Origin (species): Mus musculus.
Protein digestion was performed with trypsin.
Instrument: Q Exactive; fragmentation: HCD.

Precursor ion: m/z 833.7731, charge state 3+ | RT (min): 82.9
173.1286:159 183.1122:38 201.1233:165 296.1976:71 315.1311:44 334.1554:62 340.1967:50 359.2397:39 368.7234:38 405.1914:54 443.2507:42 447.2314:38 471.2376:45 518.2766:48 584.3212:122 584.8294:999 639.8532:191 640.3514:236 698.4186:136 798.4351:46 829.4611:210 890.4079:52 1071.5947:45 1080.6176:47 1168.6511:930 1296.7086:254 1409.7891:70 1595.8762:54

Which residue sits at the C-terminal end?
R, that is, arginine.

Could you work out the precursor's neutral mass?
Evaluating 3 × (m/z − 1.00728) gives 2498.297 Da.

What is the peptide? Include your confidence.
LSLEDQAFWLQPK[GG]MLPELAR, 99%

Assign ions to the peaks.
173.1286  a2
183.1122  b2-H2O
201.1233  b2
296.1976  b3-H2O
315.1311  int DQA
334.1554  int FW
340.1967  int PK[GG]
359.2397  y3
405.1914  int AFW
443.2507  b4
471.2376  int PK[GG]M
518.2766  int AFWL
584.3212  int PK[GG]ML
584.8294  y9^2
639.8532  y10-H2O^2
640.3514  y10-NH3^2
698.4186  y6
798.4351  y12^2
829.4611  y7
1071.5947  y8
1168.6511  y9
1296.7086  y10
1409.7891  y11
1595.8762  y12

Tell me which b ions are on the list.
b2 and b4.

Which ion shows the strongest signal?
The ion observed at m/z 584.8294 is y9^2. It represents the last 9 residues (PKMLPELAR), charge 2+.